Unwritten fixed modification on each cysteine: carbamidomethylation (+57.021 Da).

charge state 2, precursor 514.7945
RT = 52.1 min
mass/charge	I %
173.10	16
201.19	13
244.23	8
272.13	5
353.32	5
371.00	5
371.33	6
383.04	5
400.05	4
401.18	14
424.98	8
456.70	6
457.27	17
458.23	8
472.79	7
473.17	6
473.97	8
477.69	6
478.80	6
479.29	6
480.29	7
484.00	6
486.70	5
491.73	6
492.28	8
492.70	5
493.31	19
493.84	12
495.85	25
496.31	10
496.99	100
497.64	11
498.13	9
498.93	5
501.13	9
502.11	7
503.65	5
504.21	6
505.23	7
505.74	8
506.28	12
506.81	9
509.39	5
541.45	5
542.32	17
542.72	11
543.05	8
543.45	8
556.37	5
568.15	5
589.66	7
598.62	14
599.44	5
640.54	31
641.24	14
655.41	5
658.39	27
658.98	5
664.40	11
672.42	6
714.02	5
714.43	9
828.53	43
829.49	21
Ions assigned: y_7 828.53; y_5 658.39; y_7 isotope 829.49; a_2 173.10; b_2 201.19; b_6 672.42; b_4 371.33; b_3 272.13; b_4-H2O 353.32
Potential peptides:
#1 SIAVWDIPK [0.98]
PTMs: none
Formula: C49H77N11O13
Precursor error: +4.1 ppm
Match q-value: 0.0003
Order not fixed by the main ion series: S1-I2, W5-D6, I7-K9

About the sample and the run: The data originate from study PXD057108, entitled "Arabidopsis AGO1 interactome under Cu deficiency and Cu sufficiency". The biological material was derived from Arabidopsis thaliana. The sample: strain: Col-0; material: seedlings; time: 12 days growth; extract: Strep-Tactin affinity purification of TST-AGO1 complexes. The proteins were cleaved with trypsin. Mass spectrometer: Orbitrap Fusion. Fragmentation method: CID. Fragments were measured at unit resolution, so match them within 0.5 m/z.